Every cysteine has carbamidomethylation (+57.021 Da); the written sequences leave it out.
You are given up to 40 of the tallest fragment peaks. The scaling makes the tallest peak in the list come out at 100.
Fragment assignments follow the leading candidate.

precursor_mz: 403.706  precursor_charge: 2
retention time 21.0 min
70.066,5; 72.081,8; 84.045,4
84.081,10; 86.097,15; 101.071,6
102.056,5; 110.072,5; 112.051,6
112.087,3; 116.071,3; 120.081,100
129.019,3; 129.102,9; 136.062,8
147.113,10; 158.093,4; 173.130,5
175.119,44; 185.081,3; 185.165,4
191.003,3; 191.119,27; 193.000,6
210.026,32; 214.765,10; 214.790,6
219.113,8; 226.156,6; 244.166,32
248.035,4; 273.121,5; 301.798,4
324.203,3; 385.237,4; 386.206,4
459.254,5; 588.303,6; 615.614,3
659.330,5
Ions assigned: y1 +K (147.11), y2 +P (244.17), y4 +SQ (459.25), y5 +E (588.30), y6 +A (659.33), b2 +FA (219.11), y1-H2O (129.10), y2-H2O (226.16), a2 (191.12), immonium P (70.07), immonium E-H2O (84.05), immonium K-NH3 (84.08), immonium Q (101.07), immonium E (102.06), immonium F (120.08)
Interpretation: FAESQPK
Confidence: 99%
Modified residues: none; Chemical formula: C36H55N9O12; Backbone bonds with an ion: 5 of 6

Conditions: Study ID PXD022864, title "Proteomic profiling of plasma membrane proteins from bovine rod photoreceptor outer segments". Species listed for the study: Bos taurus and Mus musculus. Conditions of this sample: material: retina serial section; section number: 4. The peptides come from proteins digested with trypsin. Instrument = Q Exactive HF; fragmentation = HCD.